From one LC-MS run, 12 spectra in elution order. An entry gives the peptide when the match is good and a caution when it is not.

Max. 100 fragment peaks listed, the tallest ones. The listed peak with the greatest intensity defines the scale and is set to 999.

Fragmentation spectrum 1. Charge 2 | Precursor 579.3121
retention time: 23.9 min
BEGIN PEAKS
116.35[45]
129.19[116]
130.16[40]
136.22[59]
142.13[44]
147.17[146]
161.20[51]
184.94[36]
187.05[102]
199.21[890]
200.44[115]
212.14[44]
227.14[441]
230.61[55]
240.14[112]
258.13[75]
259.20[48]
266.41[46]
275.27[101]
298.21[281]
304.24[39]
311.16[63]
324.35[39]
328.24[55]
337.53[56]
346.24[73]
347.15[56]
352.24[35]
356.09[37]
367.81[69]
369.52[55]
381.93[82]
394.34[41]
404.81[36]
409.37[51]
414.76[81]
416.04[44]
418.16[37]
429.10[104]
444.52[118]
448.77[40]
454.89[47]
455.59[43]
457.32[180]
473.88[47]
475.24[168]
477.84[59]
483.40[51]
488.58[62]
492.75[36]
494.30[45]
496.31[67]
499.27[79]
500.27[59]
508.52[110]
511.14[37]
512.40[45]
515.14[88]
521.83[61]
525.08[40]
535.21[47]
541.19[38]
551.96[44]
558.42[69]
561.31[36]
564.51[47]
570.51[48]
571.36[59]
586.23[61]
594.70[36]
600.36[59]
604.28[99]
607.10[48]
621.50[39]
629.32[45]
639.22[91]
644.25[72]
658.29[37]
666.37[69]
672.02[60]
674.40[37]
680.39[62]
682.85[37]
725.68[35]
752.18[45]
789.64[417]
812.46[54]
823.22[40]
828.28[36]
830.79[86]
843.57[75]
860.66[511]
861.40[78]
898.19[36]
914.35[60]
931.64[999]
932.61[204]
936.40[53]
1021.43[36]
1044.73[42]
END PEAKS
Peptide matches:
* LLKMHEQMK 35%
Annotation: 129.19 y1-H2O, 147.17 y1, 199.21 a2, 227.14 b2, 457.32 y7-H2O²⁺, 535.21 y4, 931.64 y7, 932.61 y7+i

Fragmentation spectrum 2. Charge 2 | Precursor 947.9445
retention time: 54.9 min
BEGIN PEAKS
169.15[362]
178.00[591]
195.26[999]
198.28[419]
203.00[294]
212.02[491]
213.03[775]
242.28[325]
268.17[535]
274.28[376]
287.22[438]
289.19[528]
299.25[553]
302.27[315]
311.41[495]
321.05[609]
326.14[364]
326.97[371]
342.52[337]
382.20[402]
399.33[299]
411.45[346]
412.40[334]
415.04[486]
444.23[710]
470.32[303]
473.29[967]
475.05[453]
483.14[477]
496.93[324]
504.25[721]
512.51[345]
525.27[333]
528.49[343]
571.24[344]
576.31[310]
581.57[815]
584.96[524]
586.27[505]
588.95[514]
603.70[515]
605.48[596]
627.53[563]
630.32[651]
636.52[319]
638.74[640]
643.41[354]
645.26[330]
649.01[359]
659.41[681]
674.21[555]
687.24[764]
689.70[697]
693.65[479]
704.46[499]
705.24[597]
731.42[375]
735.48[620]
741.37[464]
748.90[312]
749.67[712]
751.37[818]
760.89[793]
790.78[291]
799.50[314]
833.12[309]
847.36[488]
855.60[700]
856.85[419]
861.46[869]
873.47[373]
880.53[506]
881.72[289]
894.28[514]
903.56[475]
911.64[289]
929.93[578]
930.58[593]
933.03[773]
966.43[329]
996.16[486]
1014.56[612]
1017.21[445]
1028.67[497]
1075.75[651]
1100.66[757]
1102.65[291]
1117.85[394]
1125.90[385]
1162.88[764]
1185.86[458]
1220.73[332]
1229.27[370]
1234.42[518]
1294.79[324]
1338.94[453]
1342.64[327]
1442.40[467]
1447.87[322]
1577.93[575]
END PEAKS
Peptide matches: unidentified

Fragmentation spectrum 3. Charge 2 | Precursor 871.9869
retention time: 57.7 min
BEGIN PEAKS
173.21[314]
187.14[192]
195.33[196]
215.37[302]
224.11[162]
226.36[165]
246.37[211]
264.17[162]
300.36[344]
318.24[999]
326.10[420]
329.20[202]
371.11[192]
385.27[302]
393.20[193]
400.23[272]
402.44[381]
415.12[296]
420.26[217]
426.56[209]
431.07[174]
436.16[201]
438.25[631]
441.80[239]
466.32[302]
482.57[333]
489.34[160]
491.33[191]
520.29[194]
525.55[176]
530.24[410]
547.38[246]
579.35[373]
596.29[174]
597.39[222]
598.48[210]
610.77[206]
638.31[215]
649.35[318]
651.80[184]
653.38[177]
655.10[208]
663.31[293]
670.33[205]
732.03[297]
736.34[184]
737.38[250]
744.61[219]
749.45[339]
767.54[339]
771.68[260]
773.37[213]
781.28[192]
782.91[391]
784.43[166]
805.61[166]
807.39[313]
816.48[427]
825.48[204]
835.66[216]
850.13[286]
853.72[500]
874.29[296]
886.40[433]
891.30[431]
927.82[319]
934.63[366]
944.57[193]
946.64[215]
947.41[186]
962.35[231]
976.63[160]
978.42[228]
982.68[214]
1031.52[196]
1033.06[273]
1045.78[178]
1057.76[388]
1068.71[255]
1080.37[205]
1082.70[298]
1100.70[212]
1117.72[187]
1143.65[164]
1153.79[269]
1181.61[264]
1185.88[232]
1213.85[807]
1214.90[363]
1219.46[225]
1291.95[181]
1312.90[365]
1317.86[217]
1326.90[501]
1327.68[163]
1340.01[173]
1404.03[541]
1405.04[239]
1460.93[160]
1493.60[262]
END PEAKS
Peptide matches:
* TDTIVLTQVRPDGTVK 35%
Annotation: 246.37 y2, 300.36 b3-H2O, 318.24 b3, 530.24 b5, 744.61 b7, 749.45 b14²⁺, 982.68 y9-NH3, 1082.70 y10-H2O, 1100.70 y10, 1213.85 y11, 1214.90 y11+i, 1312.90 y12, 1340.01 b12

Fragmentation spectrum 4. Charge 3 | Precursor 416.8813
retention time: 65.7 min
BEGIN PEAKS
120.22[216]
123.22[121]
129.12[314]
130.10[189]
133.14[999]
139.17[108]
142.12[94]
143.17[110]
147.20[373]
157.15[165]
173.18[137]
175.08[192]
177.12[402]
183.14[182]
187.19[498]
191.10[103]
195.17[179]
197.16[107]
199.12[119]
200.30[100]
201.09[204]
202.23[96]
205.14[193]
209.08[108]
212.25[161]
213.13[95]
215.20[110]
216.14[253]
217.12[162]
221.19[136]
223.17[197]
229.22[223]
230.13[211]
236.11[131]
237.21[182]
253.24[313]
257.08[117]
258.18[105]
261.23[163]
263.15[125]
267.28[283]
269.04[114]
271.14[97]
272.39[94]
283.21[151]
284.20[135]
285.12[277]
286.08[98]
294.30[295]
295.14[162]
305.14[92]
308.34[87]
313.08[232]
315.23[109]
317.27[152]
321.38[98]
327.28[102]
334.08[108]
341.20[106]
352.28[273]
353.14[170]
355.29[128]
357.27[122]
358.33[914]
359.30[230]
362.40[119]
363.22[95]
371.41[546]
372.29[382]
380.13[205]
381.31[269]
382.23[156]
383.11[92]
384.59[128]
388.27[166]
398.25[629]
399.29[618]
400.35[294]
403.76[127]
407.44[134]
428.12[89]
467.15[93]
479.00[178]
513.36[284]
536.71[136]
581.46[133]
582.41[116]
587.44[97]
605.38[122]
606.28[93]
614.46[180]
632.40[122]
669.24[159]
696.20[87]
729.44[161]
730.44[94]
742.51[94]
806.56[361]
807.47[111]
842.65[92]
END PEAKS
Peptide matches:
* LDTIHDFLM(+15.99)K 35%
Annotation: 120.22 F immonium, 129.12 y1-H2O, 147.20 y1, 229.22 b2, 294.30 y2, 403.76 y6²⁺, 407.44 y3, 806.56 y6, 807.47 y6+i, 842.65 b7

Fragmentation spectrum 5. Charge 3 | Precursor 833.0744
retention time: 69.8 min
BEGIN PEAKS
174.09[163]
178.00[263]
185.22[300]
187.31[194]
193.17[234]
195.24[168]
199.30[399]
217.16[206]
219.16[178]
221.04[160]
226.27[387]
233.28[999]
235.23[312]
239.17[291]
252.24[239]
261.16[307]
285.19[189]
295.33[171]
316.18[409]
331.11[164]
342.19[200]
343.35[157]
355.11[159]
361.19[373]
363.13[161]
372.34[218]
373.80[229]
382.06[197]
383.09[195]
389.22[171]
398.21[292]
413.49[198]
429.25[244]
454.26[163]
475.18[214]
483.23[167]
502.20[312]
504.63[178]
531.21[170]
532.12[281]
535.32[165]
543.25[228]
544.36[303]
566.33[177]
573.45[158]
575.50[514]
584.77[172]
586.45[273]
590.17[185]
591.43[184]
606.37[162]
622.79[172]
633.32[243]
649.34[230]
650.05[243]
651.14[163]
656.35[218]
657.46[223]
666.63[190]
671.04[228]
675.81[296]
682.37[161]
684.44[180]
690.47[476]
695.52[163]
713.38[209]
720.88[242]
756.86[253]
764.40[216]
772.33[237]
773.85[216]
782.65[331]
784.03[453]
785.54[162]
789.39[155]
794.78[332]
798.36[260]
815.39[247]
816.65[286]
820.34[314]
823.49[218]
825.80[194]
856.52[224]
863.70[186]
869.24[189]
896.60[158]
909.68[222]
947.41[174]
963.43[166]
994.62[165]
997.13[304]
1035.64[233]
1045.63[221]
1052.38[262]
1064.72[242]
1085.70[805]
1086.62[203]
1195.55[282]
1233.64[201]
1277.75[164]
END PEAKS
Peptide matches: unidentified

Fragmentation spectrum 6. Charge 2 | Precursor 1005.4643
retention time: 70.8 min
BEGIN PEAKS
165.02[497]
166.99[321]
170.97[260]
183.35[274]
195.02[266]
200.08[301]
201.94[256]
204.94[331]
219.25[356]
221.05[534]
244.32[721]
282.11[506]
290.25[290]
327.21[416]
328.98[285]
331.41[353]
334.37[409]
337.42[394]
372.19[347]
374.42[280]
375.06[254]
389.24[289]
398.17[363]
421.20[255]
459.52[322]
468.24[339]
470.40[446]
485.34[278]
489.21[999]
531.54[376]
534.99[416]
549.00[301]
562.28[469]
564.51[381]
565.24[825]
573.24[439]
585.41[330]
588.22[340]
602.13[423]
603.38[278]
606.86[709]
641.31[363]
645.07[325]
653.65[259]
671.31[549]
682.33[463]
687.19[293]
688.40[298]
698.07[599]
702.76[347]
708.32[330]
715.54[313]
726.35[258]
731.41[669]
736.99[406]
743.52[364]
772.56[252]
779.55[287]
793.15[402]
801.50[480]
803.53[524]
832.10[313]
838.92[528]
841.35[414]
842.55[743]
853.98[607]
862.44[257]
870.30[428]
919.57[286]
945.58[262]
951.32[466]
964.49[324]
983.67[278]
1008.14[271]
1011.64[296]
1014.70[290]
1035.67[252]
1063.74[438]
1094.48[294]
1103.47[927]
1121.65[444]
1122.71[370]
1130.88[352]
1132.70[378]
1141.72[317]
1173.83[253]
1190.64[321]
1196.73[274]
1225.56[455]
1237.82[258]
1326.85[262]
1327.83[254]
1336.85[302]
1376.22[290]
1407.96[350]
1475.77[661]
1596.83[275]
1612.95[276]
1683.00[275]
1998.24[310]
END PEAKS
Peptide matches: no confident match

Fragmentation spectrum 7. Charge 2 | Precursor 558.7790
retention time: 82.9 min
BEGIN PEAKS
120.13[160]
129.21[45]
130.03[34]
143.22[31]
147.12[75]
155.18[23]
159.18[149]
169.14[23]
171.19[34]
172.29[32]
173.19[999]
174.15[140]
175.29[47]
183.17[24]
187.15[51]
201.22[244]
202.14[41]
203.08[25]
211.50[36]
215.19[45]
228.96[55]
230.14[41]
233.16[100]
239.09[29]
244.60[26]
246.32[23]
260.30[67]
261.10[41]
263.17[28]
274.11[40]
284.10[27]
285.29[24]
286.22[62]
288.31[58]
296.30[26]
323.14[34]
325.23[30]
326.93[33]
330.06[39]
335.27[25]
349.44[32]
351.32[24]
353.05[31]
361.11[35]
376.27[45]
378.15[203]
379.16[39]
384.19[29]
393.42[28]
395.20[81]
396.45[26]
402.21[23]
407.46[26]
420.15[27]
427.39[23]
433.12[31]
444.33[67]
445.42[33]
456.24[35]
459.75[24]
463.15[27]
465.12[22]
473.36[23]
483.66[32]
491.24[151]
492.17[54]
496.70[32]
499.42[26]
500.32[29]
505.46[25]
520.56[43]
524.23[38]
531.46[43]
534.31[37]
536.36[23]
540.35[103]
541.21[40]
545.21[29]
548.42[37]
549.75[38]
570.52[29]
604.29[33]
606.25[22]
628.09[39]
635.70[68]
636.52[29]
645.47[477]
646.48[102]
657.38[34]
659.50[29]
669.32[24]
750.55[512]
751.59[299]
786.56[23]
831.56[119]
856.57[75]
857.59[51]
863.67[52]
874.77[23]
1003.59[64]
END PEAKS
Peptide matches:
* LGDWPMELR 90%
Molecular formula: C50H77N13O14S
Mass error: +0.1 ppm
Share of listed intensity explained: 16%
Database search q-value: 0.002
Taxon: Deinococcus radiodurans
Annotation: 143.22 a2, 159.18 W immonium, 171.19 b2, 286.22 b3, 288.31 y2, 548.42 y4, 645.47 y5, 646.48 y5+i, 831.56 y6, 1003.59 y8

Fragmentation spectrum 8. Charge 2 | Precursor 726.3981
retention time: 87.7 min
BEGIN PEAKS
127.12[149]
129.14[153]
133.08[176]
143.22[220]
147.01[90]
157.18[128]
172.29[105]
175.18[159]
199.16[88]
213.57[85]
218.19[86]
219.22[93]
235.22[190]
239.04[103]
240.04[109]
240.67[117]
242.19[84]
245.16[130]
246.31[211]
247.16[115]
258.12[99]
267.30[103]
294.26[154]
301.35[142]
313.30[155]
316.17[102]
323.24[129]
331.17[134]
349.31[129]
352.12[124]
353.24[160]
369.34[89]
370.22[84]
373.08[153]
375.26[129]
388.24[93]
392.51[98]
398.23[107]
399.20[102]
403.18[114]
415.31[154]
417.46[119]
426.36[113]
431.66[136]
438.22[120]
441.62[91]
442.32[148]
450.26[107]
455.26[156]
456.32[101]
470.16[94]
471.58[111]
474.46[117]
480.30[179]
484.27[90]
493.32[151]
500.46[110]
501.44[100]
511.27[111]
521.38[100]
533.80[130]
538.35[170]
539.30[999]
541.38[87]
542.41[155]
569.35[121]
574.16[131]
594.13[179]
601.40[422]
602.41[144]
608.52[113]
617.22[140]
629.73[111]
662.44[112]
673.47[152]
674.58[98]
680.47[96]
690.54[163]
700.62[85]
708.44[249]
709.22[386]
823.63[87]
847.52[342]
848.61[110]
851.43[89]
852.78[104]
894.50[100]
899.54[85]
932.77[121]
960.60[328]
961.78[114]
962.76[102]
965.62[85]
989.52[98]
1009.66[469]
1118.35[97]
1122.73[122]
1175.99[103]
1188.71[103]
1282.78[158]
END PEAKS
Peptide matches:
* VSASFLFVGPSGVGK 45%
Annotation: 129.14 y1-H2O, 147.01 y1, 240.04 b3-H2O, 258.12 b3, 301.35 y7²⁺, 601.40 y7, 602.41 y7+i, 700.62 y8, 847.52 y9, 848.61 y9+i, 851.43 b8, 960.60 y10, 961.78 y10+i

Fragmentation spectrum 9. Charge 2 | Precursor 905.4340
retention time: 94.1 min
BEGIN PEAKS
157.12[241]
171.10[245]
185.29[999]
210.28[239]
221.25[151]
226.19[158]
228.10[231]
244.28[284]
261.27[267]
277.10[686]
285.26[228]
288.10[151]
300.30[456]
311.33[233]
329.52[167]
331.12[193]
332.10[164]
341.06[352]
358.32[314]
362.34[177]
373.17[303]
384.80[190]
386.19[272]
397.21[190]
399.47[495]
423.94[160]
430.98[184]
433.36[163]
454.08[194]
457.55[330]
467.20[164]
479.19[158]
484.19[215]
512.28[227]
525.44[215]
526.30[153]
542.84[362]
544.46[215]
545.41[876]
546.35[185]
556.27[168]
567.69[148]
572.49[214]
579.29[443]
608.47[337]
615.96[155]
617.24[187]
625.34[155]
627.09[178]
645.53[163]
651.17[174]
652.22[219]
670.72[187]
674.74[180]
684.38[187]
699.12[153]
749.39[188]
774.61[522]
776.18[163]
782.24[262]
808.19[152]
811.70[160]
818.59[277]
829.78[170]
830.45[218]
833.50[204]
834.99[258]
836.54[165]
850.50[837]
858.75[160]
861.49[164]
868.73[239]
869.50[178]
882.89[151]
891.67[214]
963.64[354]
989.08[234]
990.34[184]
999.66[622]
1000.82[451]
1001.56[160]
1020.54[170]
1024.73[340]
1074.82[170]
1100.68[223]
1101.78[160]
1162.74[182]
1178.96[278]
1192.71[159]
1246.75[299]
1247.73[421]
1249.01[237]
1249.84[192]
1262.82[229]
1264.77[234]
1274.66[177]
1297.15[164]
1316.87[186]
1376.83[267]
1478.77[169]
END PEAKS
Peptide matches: none found

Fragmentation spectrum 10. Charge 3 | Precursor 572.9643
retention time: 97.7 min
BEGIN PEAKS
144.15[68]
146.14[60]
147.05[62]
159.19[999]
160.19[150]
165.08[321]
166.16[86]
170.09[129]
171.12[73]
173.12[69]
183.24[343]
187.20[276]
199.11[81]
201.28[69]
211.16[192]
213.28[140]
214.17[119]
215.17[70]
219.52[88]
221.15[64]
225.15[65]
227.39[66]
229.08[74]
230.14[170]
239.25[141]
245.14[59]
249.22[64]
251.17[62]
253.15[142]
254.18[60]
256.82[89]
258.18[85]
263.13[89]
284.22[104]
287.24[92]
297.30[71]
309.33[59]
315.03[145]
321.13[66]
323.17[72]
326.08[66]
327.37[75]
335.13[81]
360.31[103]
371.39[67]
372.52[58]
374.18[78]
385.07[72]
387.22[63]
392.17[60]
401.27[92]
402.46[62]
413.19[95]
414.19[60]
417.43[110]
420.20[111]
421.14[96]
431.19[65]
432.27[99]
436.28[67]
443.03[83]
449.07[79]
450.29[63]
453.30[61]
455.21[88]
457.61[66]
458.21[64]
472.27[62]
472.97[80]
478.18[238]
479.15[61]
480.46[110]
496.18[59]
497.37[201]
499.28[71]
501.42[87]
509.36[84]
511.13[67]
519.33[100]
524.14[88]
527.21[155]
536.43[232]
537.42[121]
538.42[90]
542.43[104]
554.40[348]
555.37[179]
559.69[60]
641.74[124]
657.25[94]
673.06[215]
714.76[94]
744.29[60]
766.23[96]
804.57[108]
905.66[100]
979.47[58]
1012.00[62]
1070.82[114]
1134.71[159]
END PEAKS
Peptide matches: unassigned

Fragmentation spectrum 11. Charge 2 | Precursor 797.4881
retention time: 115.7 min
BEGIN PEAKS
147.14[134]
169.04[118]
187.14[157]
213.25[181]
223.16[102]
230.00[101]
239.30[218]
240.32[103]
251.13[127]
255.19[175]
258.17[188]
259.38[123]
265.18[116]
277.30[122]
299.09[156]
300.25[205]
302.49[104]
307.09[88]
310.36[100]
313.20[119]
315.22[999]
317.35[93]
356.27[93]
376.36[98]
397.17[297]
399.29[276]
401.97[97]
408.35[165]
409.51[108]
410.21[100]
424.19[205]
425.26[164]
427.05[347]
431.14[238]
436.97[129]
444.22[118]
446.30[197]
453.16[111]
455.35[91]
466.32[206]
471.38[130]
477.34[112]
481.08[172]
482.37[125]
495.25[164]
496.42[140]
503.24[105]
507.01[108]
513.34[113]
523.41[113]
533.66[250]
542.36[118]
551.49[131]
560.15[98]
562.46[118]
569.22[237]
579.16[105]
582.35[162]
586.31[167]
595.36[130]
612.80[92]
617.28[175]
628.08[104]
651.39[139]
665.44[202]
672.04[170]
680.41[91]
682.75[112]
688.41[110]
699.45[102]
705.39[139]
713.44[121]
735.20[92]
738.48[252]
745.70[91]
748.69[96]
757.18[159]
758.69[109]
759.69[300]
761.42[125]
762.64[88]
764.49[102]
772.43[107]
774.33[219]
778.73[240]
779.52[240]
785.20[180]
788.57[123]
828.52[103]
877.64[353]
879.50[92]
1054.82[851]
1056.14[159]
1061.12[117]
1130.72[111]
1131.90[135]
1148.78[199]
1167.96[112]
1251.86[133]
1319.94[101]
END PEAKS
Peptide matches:
* TLIVLEKQRPTPAK 30%
Annotation: 147.14 y1, 187.14 a2, 300.25 a3, 310.36 b3-H2O, 315.22 y3, 427.05 b4, 513.34 y5, 651.39 b6-H2O or y6-H2O, 779.52 b7-H2O or y7-H2O, 788.57 precursor-H2O²⁺, 1054.82 y9

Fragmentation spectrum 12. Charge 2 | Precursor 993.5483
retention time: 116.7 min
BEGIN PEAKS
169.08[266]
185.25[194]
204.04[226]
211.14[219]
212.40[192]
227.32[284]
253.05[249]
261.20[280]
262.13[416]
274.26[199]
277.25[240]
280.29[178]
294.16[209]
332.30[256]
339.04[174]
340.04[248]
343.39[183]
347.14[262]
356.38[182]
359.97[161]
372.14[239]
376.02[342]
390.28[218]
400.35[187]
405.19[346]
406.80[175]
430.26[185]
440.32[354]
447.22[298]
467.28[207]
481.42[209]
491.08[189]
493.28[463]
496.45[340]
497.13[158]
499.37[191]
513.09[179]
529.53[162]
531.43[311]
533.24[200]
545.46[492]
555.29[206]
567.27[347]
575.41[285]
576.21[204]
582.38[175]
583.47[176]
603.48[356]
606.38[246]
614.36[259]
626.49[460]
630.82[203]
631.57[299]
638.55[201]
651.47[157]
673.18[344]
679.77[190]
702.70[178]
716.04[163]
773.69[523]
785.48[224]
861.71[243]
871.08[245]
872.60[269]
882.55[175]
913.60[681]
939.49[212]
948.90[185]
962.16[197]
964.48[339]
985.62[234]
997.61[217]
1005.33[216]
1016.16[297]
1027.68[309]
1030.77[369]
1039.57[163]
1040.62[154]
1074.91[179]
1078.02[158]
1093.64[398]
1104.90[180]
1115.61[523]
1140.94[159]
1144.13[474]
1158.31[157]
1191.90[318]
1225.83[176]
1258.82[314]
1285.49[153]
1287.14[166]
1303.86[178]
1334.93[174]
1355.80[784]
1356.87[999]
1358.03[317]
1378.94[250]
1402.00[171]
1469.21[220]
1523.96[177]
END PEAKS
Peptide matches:
* LFEQLPDLGTVLSGAGAGLK 70%
Annotation: 261.20 b2, 390.28 b3, 499.37 y6-NH3, 603.48 a5, 614.36 b5-NH3, 631.57 b5, 773.69 y9, 872.60 y10, 939.49 b8-NH3, 1030.77 y12, 1144.13 y13, 1258.82 y14, 1355.80 y15, 1523.96 b15-H2O

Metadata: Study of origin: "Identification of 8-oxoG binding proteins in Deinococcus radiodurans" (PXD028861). The material is from Deinococcus radiodurans R1 = ATCC 13939 = DSM 20539. Peptides were produced with trypsin as the protease. MS2 fragmentation method: HCD. Fragment masses are of low resolution, good to about 0.5 m/z.